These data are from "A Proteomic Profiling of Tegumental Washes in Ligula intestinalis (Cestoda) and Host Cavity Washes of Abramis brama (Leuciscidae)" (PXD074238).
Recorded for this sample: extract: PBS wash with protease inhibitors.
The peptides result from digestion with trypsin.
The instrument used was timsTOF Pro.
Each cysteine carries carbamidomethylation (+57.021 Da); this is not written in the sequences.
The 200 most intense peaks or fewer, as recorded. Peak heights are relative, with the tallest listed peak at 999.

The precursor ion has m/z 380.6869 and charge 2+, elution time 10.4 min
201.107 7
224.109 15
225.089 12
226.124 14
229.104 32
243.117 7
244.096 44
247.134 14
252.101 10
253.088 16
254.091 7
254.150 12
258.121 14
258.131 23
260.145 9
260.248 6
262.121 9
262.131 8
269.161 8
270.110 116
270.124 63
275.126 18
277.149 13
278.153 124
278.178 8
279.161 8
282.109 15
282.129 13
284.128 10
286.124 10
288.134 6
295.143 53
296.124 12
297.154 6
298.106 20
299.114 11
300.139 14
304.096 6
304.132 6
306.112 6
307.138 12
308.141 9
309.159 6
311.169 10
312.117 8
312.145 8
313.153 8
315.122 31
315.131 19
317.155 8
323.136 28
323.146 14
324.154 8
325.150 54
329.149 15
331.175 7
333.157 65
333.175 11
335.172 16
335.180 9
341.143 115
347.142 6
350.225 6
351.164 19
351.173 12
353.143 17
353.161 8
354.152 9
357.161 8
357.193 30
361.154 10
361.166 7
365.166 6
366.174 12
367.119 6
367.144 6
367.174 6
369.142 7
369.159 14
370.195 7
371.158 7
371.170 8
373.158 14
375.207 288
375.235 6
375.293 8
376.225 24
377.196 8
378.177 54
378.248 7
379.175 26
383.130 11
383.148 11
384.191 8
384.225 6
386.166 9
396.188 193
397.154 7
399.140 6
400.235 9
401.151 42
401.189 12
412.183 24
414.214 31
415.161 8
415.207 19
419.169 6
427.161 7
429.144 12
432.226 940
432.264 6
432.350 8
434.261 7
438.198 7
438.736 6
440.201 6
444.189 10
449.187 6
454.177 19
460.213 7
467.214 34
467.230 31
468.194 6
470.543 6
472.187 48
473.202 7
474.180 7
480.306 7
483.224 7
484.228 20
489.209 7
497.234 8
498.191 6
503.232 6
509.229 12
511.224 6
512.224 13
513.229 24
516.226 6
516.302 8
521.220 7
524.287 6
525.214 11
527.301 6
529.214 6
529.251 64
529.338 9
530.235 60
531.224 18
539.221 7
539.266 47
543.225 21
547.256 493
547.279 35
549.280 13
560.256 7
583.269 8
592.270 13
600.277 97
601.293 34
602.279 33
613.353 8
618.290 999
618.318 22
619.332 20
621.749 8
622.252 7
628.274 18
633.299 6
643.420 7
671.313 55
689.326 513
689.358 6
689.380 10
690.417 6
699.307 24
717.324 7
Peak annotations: 260.145 = y2-18; 270.110 = int DGP; 278.153 = y2; 286.124 = int GPM; 315.131 = int AADG; 329.149 = b4; 341.143 = int ADGP; 357.193 = y3-18; 375.207 = y3; 386.166 = b5; 401.151 = int DGPM; 414.214 = y4-18; 415.207 = y4-17; 432.226 = y4; 483.224 = b6; 529.251 = y5-18; 530.235 = y5-17; 547.256 = y5; 600.277 = y6-18; 618.290 = y6; 671.313 = y7-18; 689.326 = y7
Peptide call: AAADGPMK
Conf.: 99%
PTMs: none | Elemental formula: C31H53N9O11S | Theoretical neutral mass: 759.3585 Da